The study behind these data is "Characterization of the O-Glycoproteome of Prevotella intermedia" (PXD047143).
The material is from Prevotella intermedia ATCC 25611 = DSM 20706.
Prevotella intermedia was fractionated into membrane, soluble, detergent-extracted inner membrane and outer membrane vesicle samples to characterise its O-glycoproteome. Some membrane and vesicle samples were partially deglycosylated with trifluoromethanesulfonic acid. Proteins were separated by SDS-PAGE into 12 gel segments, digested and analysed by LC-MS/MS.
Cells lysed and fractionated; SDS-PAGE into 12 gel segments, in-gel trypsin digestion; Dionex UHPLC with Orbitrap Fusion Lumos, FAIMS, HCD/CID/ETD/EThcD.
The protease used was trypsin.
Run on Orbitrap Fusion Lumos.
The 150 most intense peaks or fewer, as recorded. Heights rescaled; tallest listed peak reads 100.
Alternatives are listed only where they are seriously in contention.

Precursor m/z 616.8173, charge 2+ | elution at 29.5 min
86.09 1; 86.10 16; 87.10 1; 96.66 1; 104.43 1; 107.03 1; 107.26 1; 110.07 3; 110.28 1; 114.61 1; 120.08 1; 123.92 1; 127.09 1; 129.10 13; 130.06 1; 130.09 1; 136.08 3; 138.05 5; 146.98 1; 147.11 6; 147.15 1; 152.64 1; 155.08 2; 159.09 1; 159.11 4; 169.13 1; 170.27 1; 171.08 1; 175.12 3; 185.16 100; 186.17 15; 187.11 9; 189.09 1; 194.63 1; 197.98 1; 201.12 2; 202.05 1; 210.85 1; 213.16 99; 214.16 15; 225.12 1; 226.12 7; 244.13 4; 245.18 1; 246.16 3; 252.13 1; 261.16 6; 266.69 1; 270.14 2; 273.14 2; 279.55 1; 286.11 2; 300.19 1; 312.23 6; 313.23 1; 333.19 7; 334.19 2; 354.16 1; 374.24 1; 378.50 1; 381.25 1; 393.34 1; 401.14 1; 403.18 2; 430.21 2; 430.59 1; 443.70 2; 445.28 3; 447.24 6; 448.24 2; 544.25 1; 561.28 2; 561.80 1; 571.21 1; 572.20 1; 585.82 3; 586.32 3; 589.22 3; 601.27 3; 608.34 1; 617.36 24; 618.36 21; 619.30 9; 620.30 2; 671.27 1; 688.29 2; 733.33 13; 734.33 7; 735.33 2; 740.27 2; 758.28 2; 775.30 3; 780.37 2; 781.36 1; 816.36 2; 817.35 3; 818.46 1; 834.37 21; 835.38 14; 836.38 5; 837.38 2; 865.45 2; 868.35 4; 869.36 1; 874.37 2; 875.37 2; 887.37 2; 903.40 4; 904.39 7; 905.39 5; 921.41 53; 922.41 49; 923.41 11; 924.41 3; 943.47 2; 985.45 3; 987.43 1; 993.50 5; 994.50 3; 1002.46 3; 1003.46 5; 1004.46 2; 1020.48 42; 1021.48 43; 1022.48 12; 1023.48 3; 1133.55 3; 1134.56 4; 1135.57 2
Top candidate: VLVSTDGNNWK
Certainty: high, 99%
Mods: none | Monoisotopic mass: 1231.6197 Da | Error: +0.3 ppm | Bonds covered: 9 of 10 | Observed mass: 1231.620 Da
Ion assignments: 86.10 is L/I immonium, 87.10 is L/I immonium isotope, 129.10 is y1-H2O, 130.09 is y1-NH3, 147.11 is y1, 159.09 is W immonium, 159.11 is int(VS-CO), 171.08 is int(ST-H2O), 185.16 is a2, 186.17 is a2 isotope, 187.11 is int(VS), 189.09 is int(ST), 213.16 is b2, 214.16 is b2 isotope, 286.11 is int(GNN), 300.19 is int(LVS), 312.23 is b3, 313.23 is b3 isotope, 333.19 is y2, 334.19 is y2 isotope, 381.25 is b4-H2O, 401.14 is int(DGNN), 403.18 is int(VSTD), 430.21 is y3-NH3, 447.24 is y3, 448.24 is y3 isotope, 544.25 is y4-NH3, 561.28 is y4, 601.27 is y5-NH3, 733.33 is y6, 734.33 is y6 isotope, 735.33 is y6 2nd isotope, 816.36 is y7-H2O, 817.35 is y7-NH3, 834.37 is y7, 835.38 is y7 isotope, 836.38 is y7 2nd isotope, 837.38 is y7 3rd isotope, 903.40 is y8-H2O, 904.39 is y8-NH3, 905.39 is y8-NH3 isotope, 921.41 is y8, 922.41 is y8 isotope, 923.41 is y8 2nd isotope, 924.41 is y8 3rd isotope, 1002.46 is y9-H2O, 1020.48 is y9, 1021.48 is y9 isotope, 1022.48 is y9 2nd isotope, 1023.48 is y9 3rd isotope, 1133.55 is y10, 1134.56 is y10 isotope, 1135.57 is y10 2nd isotope